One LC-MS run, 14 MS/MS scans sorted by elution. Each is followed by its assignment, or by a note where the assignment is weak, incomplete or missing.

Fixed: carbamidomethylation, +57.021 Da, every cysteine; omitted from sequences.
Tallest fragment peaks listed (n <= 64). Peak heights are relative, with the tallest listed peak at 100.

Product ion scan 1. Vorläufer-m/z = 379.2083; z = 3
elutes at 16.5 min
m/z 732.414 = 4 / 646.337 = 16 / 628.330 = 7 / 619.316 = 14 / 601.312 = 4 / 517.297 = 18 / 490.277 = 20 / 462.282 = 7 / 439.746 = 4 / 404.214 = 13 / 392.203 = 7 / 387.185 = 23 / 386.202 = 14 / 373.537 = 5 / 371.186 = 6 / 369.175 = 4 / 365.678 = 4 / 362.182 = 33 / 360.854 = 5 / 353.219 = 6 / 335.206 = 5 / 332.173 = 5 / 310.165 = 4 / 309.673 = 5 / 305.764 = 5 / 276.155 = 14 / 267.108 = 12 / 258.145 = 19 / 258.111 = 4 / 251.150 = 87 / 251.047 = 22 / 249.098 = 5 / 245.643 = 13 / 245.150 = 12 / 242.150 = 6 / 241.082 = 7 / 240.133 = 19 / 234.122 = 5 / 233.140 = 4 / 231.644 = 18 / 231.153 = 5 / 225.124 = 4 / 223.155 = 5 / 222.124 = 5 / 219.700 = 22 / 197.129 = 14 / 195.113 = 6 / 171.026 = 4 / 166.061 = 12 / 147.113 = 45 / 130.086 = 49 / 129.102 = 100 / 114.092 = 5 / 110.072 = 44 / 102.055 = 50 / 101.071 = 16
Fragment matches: [(129.102, "y1-H2O"), (251.150, "internal-LH"), (102.055, "imm(E)"), (130.086, "y1-NH3"), (147.113, "y1"), (110.072, "imm(H)"), (387.185, "y3-NH3"), (490.277, "b4"), (258.145, "y2-H2O"), (240.133, "b2"), (517.297, "y4"), (101.071, "imm(Q)"), (646.337, "y5"), (276.155, "y2"), (386.202, "y3-H2O"), (619.316, "b5"), (245.643, "b4++"), (404.214, "y3"), (267.108, "internal-HE"), (628.330, "y5-H2O"), (392.203, "y6++"), (462.282, "a4"), (242.150, "internal-LQ"), (353.219, "b3"), (373.537, "precursor-NH3+++"), (223.155, "internal-LH-CO"), (335.206, "b3-H2O"), (249.098, "internal-HE-H2O"), (222.124, "b2-H2O"), (310.165, "b5++"), (732.414, "b6"), (258.111, "internal-QE"), (439.746, "y7-H2O++"), (601.312, "b5-H2O")]
Putative peptide: [Gln->pyro-Glu]-QKLHELQEK - 99%
PTMs: cyclisation to pyroglutamate on the N-terminus | Calculated monoisotopic mass: 1134.6033 Da | Precursor mass error: -0.2 ppm | Protein: Apolipoprotein A-I (APOA1, P02647) | Order not shown by the fragments: Q1-K2

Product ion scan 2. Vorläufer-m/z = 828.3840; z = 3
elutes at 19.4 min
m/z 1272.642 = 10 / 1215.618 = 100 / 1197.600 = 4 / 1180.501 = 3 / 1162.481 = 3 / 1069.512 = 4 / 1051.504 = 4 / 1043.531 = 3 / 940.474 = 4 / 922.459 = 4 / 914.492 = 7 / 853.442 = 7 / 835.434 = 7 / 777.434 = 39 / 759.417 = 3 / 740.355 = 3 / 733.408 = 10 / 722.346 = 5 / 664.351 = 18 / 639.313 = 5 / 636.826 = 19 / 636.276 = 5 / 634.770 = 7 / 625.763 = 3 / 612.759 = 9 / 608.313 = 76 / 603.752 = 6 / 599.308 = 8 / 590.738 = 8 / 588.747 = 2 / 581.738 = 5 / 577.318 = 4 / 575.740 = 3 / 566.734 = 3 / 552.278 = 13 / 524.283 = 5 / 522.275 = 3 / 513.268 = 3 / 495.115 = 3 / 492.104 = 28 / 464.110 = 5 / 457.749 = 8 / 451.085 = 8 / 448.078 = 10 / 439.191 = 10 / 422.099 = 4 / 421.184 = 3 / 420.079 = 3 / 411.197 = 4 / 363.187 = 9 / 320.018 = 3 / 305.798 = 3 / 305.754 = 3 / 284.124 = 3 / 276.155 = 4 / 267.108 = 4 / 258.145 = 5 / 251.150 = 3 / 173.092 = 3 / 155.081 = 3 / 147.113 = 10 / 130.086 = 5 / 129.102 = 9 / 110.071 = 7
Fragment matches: -
Putative peptide: no peptide assigned

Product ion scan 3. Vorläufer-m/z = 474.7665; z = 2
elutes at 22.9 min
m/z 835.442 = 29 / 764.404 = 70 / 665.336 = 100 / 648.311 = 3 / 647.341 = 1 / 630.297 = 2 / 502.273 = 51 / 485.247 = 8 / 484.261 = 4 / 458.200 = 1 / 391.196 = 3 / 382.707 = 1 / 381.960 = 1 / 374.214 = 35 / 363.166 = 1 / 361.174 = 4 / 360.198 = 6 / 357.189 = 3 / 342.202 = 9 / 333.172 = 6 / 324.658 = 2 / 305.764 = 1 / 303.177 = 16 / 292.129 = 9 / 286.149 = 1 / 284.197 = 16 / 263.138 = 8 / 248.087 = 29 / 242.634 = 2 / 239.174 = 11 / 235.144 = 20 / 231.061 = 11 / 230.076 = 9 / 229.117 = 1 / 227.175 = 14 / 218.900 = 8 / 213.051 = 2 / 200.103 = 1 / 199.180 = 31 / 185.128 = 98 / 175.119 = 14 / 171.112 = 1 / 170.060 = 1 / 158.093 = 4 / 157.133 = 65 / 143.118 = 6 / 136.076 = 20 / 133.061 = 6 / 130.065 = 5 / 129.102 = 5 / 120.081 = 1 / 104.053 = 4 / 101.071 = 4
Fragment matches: [(665.336, "y6"), (185.128, "b2"), (764.404, "y7"), (157.133, "a2"), (502.273, "y5"), (374.214, "y4"), (835.442, "y8"), (136.076, "imm(Y)"), (235.144, "internal-VY-CO"), (284.197, "b3"), (303.177, "y3"), (175.119, "y1"), (292.129, "internal-YQ"), (485.247, "y5-NH3"), (263.138, "internal-VY"), (143.118, "internal-AV-CO"), (333.172, "y6++"), (101.071, "imm(Q)"), (158.093, "y1-NH3"), (357.189, "y4-NH3"), (648.311, "y6-NH3"), (391.196, "internal-VYQ"), (324.658, "y6-NH3++"), (171.112, "internal-AV"), (200.103, "internal-QA"), (286.149, "y3-NH3"), (363.166, "internal-YQA"), (382.707, "y7++")]
Putative peptide: LAVYQAGAR - 99%
PTMs: none | Calculated monoisotopic mass: 947.5189 Da | Precursor mass error: -0.4 ppm | Protein: Apolipoprotein E (APOE, P02649) | Order not shown by the fragments: G7-A8

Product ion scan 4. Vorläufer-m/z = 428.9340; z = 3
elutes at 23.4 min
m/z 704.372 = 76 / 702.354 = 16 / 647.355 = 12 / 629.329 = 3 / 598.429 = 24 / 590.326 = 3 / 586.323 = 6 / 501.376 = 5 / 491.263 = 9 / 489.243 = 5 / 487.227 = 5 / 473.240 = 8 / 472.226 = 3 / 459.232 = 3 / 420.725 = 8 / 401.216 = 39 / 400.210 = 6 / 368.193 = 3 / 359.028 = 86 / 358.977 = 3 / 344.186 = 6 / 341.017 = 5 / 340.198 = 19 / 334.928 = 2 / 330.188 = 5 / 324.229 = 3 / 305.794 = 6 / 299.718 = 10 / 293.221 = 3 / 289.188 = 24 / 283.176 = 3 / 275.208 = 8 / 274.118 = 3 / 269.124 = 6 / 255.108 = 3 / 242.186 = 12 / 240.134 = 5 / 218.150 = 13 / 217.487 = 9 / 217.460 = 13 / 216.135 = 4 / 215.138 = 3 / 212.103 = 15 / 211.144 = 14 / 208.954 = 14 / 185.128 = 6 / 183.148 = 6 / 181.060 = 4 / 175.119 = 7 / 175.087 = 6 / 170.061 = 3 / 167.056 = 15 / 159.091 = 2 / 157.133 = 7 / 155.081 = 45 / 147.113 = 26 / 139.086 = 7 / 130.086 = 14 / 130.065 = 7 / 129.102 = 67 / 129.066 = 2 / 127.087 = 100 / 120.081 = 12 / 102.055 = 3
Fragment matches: [(129.102, "y1-H2O"), (147.113, "y1"), (598.429, "y5"), (130.086, "y1-NH3"), (299.718, "y5++"), (473.240, "b4"), (275.208, "y2"), (586.323, "b5"), (344.186, "b6++"), (501.376, "y4"), (216.135, "b2"), (102.055, "imm(E)")]
Putative peptide: SKEQLTPLIKK - 90%
PTMs: none | Calculated monoisotopic mass: 1283.7813 Da | Precursor mass error: -0.9 ppm | Protein: Apolipoprotein A-II (APOA2, P02652) | Order not shown by the fragments: S1-K2, E3-Q4

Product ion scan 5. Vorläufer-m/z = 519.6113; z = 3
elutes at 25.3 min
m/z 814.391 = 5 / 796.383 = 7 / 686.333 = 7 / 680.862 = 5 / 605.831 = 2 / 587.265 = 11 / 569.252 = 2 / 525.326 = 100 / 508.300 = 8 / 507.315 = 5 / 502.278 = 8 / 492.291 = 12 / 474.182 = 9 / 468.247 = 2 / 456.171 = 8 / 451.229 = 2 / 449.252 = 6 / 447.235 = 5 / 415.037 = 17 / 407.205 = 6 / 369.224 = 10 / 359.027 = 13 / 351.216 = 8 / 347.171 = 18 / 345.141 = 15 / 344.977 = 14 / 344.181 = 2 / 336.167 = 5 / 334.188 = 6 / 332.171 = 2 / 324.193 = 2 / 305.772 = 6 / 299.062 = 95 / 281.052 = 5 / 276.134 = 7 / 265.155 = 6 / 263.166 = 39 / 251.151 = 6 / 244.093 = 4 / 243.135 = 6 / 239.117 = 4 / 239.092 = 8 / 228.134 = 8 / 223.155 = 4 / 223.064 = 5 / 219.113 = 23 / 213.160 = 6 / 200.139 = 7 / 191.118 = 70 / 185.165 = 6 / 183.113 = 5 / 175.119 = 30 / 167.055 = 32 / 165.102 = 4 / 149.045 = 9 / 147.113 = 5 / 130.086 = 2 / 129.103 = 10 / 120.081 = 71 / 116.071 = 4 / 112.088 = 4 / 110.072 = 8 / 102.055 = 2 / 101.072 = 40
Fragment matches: [(525.326, "y4"), (120.081, "imm(F)"), (191.118, "a2"), (101.072, "imm(Q)"), (263.166, "y4++"), (175.119, "y1"), (219.113, "b2"), (347.171, "b3"), (345.141, "internal-TQD"), (474.182, "internal-ETQD"), (351.216, "internal-PPR"), (508.300, "y4-NH3"), (228.134, "internal-QV"), (276.134, "internal-FQ"), (200.139, "internal-QV-CO"), (243.135, "internal-IE"), (185.165, "internal-VI-CO"), (213.160, "internal-VI"), (507.315, "y4-H2O"), (112.088, "imm(R-NH3)"), (244.093, "internal-QD"), (605.831, "y10++"), (344.181, "internal-IET"), (102.055, "imm(E)")]
Putative peptide: AFQVIETQDPPRR - 90%
PTMs: none | Calculated monoisotopic mass: 1555.8107 Da | Precursor mass error: +0.9 ppm | Protein: Indian hedgehog protein (IHH, Q14623) | Order not shown by the fragments: A1-F2, V4-D9, P10-R12

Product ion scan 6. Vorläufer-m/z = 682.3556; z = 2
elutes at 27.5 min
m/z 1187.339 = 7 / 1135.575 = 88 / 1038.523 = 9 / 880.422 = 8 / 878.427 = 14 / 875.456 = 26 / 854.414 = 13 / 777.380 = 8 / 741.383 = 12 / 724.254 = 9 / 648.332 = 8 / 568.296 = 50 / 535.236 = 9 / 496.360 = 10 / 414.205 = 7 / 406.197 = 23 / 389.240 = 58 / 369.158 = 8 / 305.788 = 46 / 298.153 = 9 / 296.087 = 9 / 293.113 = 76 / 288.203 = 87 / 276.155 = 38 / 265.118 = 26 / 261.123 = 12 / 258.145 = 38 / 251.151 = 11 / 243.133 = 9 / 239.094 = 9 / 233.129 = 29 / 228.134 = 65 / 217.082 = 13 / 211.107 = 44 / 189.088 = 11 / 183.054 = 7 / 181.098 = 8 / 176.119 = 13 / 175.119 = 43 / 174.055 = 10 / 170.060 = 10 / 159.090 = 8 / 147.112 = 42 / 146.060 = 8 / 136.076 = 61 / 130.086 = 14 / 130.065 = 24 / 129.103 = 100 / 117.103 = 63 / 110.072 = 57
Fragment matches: -
Putative peptide: unidentified

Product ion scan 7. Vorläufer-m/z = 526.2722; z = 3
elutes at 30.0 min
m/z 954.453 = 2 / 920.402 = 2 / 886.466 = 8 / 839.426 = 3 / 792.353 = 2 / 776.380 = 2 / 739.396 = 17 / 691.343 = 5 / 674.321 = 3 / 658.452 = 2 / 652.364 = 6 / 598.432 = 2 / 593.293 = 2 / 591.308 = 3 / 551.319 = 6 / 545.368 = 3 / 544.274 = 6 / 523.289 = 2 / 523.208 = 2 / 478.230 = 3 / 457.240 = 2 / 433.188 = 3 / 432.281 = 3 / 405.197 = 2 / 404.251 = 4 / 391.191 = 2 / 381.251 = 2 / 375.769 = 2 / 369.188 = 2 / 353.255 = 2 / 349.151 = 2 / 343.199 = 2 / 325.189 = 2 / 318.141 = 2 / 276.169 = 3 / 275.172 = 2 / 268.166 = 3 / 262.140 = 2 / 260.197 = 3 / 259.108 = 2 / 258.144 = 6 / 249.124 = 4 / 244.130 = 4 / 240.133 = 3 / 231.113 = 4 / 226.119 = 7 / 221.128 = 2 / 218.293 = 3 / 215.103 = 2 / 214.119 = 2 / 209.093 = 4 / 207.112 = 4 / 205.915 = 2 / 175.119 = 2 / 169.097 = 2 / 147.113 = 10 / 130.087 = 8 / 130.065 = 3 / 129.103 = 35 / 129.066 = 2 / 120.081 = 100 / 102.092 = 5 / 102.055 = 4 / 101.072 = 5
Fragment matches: [(120.081, "imm(F)"), (129.103, "y1-H2O"), (739.396, "y6"), (147.113, "y1"), (886.466, "y7"), (130.087, "y1-NH3"), (226.119, "b2-H2O"), (544.274, "b5"), (652.364, "y5"), (551.319, "y4"), (258.144, "y2-H2O"), (691.343, "b6"), (404.251, "y3"), (231.113, "internal-TF-H2O"), (102.055, "imm(E)"), (244.130, "b2"), (249.124, "internal-TF"), (276.169, "internal-FK"), (674.321, "b6-NH3"), (343.199, "b3"), (214.119, "internal-VN"), (221.128, "internal-TF-CO"), (325.189, "b3-H2O"), (457.240, "b4"), (349.151, "internal-NSF")]
Putative peptide: DKVNSFFSTFKEK - 99%
PTMs: none | Calculated monoisotopic mass: 1575.7933 Da | Precursor mass error: +0.9 ppm | Protein: Apolipoprotein A-IV (APOA4, P06727) | Order not shown by the fragments: D1-K2, K11-E12
Looks chimeric with: AGPHCPTAQLIATLK (3+), giving b2 129.066, y2 260.197, y4 432.281, b5 523.208, y5 545.368, y6 658.452, b9 920.402

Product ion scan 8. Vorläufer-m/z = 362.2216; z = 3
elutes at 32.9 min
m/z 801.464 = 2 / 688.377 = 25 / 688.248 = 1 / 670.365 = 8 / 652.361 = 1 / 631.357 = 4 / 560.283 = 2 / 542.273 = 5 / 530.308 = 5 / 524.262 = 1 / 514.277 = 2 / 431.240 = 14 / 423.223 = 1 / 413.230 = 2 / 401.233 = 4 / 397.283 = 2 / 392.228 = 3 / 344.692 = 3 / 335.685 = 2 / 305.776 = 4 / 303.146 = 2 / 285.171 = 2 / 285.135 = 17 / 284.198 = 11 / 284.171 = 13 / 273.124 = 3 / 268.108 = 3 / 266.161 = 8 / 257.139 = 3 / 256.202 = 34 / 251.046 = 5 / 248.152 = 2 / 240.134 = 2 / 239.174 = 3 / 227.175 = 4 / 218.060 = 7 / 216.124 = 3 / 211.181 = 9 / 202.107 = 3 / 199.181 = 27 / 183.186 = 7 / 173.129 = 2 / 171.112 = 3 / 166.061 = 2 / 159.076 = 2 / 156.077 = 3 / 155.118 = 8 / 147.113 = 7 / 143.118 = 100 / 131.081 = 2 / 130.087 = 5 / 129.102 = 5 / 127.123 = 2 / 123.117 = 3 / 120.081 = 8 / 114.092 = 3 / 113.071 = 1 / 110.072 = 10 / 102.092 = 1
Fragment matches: [(256.202, "a3"), (199.181, "a2"), (688.377, "y7"), (284.198, "b3"), (670.365, "y7-H2O"), (401.233, "y8++"), (227.175, "b2"), (344.692, "y7++"), (392.228, "y8-H2O++"), (397.283, "b4"), (801.464, "y8"), (335.685, "y7-H2O++")]
Putative peptide: LLGLAGNALSR - 80%

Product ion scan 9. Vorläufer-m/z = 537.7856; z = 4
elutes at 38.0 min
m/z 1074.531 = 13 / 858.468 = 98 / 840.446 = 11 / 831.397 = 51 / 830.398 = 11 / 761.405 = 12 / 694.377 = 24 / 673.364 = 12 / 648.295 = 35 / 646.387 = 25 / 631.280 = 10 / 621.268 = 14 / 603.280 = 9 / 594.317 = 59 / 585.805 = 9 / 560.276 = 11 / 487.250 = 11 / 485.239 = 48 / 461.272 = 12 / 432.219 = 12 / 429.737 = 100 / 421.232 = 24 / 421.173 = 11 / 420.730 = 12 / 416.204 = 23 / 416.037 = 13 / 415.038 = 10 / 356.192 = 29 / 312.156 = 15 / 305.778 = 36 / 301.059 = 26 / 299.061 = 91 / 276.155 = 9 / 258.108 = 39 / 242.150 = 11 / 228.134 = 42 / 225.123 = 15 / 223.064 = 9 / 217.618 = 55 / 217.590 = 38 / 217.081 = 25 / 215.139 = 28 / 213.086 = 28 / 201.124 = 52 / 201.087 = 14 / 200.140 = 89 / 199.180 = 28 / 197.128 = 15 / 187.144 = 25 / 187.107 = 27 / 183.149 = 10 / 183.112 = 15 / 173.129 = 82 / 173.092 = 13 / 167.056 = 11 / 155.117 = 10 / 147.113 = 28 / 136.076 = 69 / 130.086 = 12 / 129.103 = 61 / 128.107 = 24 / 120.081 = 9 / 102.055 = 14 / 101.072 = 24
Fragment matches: [(429.737, "y8++"), (858.468, "y8"), (200.140, "a2"), (173.129, "internal-LS-CO"), (136.076, "imm(Y)"), (129.103, "y1-H2O"), (594.317, "y11++"), (201.124, "internal-LS"), (485.239, "b4"), (228.134, "b2"), (258.108, "internal-QE"), (648.295, "b5"), (356.192, "b3"), (215.139, "internal-LT"), (147.113, "y1"), (213.086, "internal-DP"), (646.387, "y6"), (187.144, "internal-LT-CO"), (217.081, "internal-TD"), (694.377, "y13++"), (101.072, "imm(Q)"), (197.128, "y5+++"), (183.112, "internal-LS-H2O"), (102.055, "imm(E)"), (420.730, "y8-H2O++"), (130.086, "y1-NH3"), (461.272, "y4"), (421.173, "internal-QEY"), (242.150, "internal-IQ"), (487.250, "y9++"), (830.398, "b7-H2O"), (276.155, "y2"), (585.805, "y11-NH3++")]
Putative peptide: NIQEYLSILTDPDGKGKEK - 99%
PTMs: none | Calculated monoisotopic mass: 2147.1110 Da | Precursor mass error: +1.1 ppm | Protein: Apolipoprotein B-100 (APOB, P04114) | Order not shown by the fragments: N1-I2, S7-I8, L9-T10, P12-D13, G16-K17

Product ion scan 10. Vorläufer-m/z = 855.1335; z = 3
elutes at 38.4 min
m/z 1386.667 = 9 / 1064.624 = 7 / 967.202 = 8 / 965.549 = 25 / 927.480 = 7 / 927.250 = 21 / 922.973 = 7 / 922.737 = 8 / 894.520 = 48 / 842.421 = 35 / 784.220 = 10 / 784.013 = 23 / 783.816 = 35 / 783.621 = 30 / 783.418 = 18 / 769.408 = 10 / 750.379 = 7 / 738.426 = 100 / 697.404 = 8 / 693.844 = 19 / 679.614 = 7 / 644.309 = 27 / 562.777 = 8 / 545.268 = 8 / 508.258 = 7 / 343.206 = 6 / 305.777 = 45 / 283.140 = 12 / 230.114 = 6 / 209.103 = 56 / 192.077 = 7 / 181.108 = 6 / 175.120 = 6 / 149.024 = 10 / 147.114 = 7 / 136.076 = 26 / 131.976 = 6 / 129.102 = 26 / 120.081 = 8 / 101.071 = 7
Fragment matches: [(738.426, "y7"), (894.520, "y9"), (842.421, "b8"), (644.309, "b12++"), (136.076, "imm(Y)"), (965.549, "y10"), (693.844, "b13++"), (283.140, "internal-QPG"), (1386.667, "b13"), (120.081, "imm(F)"), (545.268, "internal-PGQYV"), (562.777, "b11++"), (1064.624, "y11"), (750.379, "b14++"), (101.071, "imm(Q)"), (343.206, "y3"), (175.120, "y1")]
Putative peptide: ATFASHVQPGQYVLVAGVPGLQPAR - 90%
PTMs: none | Calculated monoisotopic mass: 2562.3707 Da | Precursor mass error: +3.1 ppm | Protein: Indian hedgehog protein (IHH, Q14623) | Order not shown by the fragments: A1-Q8, P9-Q11, G17-V18, P19-Q22, P23-A24

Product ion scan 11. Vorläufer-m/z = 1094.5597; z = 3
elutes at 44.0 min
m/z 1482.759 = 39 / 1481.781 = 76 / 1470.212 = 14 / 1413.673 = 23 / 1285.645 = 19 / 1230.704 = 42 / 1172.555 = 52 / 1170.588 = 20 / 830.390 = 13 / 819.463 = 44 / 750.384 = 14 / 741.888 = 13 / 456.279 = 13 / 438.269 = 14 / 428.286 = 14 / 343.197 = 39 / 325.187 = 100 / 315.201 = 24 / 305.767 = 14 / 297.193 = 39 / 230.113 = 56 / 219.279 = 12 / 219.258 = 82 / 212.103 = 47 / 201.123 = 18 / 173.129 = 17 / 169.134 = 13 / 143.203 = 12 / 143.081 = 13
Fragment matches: [(325.187, "b4-H2O"), (1481.781, "y13"), (230.113, "b3"), (1172.555, "y10"), (212.103, "b3-H2O"), (343.197, "b4"), (315.201, "a4"), (1413.673, "y27++"), (1285.645, "y11"), (201.123, "internal-SI"), (173.129, "internal-SI-CO"), (438.269, "b5-H2O"), (428.286, "a5"), (1470.212, "y28++"), (750.384, "y6"), (830.390, "b9"), (143.081, "b2"), (456.279, "b5")]
Putative peptide: AASILSDGDIGVDISLTGDPVITASYLESHHK - 90%
PTMs: none | Calculated monoisotopic mass: 3280.6463 Da | Precursor mass error: +3.3 ppm | Protein: Cholesteryl ester transfer protein (CETP, P11597) | Order not shown by the fragments: S6-D9, I10-D19, P20-V21, T23-Y26, L27-K32

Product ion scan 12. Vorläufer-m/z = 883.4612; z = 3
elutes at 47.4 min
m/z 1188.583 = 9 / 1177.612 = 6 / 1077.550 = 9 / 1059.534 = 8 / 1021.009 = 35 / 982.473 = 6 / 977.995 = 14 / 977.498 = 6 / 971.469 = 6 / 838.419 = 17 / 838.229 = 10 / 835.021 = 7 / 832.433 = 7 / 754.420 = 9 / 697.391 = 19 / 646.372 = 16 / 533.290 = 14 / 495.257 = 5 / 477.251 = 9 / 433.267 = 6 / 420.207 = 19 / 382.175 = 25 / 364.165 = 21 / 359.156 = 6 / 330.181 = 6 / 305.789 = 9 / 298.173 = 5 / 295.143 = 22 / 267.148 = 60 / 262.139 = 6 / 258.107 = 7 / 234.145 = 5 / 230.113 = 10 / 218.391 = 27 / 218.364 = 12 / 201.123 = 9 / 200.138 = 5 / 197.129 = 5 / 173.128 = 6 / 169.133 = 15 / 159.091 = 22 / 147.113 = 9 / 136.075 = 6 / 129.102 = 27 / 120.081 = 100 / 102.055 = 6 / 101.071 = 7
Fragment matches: [(120.081, "imm(F)"), (267.148, "y5++"), (1021.009, "y20++"), (129.102, "y1-H2O"), (382.175, "b3"), (295.143, "b2"), (364.165, "b3-H2O"), (420.207, "y4"), (646.372, "y6"), (533.290, "y5"), (147.113, "y1"), (201.123, "internal-SL"), (477.251, "b4-H2O"), (1077.550, "y21++"), (832.433, "y8"), (102.055, "imm(E)"), (977.498, "y19++"), (1177.612, "y23++"), (262.139, "y2"), (173.128, "internal-SL-CO"), (495.257, "b4")]
Putative peptide: FFSLLSGSLNSHGLELNADILGTDK - 90%
PTMs: none | Calculated monoisotopic mass: 2647.3493 Da | Precursor mass error: +4.7 ppm | Protein: Apolipoprotein B-100 (APOB, P04114) | Order not shown by the fragments: G7-N17, A18-D19, G22-T23

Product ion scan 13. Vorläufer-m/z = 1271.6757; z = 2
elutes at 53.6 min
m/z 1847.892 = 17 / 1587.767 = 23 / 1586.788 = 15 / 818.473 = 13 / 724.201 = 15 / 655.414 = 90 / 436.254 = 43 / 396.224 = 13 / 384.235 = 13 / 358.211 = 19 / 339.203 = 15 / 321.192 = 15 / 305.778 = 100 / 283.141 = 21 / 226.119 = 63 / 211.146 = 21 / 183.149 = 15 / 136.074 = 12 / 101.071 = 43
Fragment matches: [(655.414, "y6"), (226.119, "internal-PQ"), (436.254, "b4"), (101.071, "imm(Q)"), (283.141, "internal-PAN"), (211.146, "b2"), (358.211, "internal-PLF"), (339.203, "b3"), (1586.788, "y13"), (321.192, "b3-H2O"), (183.149, "a2"), (396.224, "internal-PANI"), (818.473, "y7"), (136.074, "imm(Y)")]
Putative peptide: IPQPLFFINSEYFQYPANIIK - 90%
PTMs: none | Calculated monoisotopic mass: 2541.3308 Da | Precursor mass error: +2.4 ppm | Protein: Platelet-activating factor acetylhydrolase (PLA2G7, Q13093) | Order not shown by the fragments: I1-P2, L5-I8, N9-Q14, P16-K21

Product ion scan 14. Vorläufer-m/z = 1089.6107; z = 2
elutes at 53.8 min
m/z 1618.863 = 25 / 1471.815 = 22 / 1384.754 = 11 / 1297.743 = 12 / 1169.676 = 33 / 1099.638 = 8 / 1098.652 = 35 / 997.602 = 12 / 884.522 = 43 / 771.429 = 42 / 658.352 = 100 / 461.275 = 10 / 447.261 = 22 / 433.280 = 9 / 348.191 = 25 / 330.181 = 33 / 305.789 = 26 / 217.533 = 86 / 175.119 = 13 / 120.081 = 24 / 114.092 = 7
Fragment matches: [(658.352, "y6"), (884.522, "y8"), (771.429, "y7"), (1098.652, "y10"), (330.181, "b3-H2O"), (1169.676, "y11"), (1618.863, "y15"), (348.191, "b3"), (120.081, "imm(F)"), (1471.815, "y14"), (447.261, "internal-SFIV"), (175.119, "y1"), (1297.743, "y12"), (997.602, "y9"), (1384.754, "y13"), (461.275, "b4"), (433.280, "a4")]
Putative peptide: LSFIVFSSQATIILPLTGDR - 99%
PTMs: none | Calculated monoisotopic mass: 2177.2096 Da | Precursor mass error: -1.3 ppm | Protein: Anthrax toxin receptor 2 (ANTXR2, P58335) | Order not shown by the fragments: L1-F3, P15-D19

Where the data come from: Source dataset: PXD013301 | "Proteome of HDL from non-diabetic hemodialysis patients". The biological material was derived from Homo sapiens. The study characterises the protein composition of HDL particles isolated from plasma of non-diabetic hemodialysis patients and compares it with HDL from healthy potential kidney donors. Label-free quantification identifies HDL proteins that are more or less abundant in hemodialysis patients. Protein cleavage by trypsin. Instrument | Q Exactive.